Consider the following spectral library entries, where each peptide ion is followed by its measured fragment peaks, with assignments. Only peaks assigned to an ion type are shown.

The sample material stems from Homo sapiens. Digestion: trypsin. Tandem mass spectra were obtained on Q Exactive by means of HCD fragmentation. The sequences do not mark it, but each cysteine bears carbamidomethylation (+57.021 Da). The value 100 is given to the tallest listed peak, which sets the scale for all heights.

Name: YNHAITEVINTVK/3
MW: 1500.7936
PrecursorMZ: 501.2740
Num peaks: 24
129.103 54 y1-H2O
130.087 42 y1-NH3
136.076 36 imm. Y
147.113 56 y1
246.182 22 y2
311.173 21 int(INT-H2O)
323.147 15 int(NHA)
329.183 22 int(INT)
347.230 25 y3
415.173 48 b3
443.262 11 y4-H2O
444.248 20 y4-NH3
458.214 13 a4
461.274 72 y4
469.184 13 b4-NH3
486.211 64 b4
574.358 100 y5
599.297 35 b5
673.427 60 y6
682.340 50 b6-H2O
700.344 12 b6
802.475 19 y7
811.375 19 b7-H2O
829.387 27 b7
Match confidence: 99%